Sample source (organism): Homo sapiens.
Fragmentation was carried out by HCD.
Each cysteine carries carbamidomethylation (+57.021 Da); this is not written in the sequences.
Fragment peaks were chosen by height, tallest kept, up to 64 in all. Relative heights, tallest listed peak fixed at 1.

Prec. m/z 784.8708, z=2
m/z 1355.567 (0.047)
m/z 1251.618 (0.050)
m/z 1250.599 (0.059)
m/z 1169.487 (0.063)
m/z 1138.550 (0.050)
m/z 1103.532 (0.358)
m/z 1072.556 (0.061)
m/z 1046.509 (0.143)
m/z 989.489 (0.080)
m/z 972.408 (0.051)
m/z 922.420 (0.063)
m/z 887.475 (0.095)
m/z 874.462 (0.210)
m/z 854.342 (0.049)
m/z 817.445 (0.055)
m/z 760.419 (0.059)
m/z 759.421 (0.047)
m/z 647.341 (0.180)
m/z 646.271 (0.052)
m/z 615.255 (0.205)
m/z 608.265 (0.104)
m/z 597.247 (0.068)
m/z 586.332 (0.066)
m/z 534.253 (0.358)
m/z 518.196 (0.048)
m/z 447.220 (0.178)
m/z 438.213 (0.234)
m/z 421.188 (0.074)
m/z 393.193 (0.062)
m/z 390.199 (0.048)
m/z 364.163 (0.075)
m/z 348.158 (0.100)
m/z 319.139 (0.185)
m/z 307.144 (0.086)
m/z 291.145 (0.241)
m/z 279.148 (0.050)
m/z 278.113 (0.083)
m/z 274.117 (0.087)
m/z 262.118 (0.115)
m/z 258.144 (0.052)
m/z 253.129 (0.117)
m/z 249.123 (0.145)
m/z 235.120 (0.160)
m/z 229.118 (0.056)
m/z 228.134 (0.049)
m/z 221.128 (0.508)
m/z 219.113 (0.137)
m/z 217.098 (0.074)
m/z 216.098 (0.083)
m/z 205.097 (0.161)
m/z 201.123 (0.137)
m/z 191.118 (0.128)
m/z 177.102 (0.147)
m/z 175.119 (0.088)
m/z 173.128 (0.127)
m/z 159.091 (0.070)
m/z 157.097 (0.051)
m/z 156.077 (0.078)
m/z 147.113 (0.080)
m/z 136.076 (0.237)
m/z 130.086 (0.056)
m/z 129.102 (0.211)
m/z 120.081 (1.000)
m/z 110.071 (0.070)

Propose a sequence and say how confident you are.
{"FGGGFGGDGGLLSGNEK": "99%"}

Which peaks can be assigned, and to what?
Imm-F	120.081
y1-H2O+	129.102
y1-NH3+	130.086
y1+	147.113
LS-CO internal	173.128
a2+	177.102
LS internal	201.123
b2+	205.097
GGL internal	228.134
y2-H2O+	258.144
b3+	262.118
a4+	291.145
b4+	319.139
y3+	390.199
y4+	447.220
y5+	534.253
y6+	647.341
y7+	760.419
y8+	817.445
y9+	874.462
y10+	989.489
y11+	1046.509
y12+	1103.532
y13+	1250.599

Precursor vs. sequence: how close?
Error in ppm: +0.2 (calculated m/z 784.8706).

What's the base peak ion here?
The peak at m/z 120.081 is Imm-F: the immonium ion of phenylalanine.

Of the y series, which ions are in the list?
y1, y3, y4, y5, y6, y7, y8, y9, y10, y11, y12 and y13.

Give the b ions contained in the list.
b2, b3 and b4.